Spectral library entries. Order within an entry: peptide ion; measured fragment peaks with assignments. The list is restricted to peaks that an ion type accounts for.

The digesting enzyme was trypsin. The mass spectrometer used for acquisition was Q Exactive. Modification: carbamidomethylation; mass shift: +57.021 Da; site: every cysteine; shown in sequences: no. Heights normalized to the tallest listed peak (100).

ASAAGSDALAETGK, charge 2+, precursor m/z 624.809
115.087	15	int. AA-28
129.103	15	y1-18
130.087	8	y1-17
141.066	30	b2-18
143.082	15	int. AA
147.113	16	y1
159.076	38	b2
185.128	6	int. AL
201.087	5	int. AE
204.134	20	y2
212.103	100	b3-18
230.114	35	b3
242.077	4	int. GSD-18
260.087	7	int. GSD
305.182	52	y3
331.125	14	int. AGSD
416.215	21	y4-18
434.227	20	y4
487.250	7	y5-18
505.262	45	y5
618.346	19	y6
689.383	25	y7
891.440	14	y9
948.467	49	y10
1019.493	26	y11
P(correct): 0.99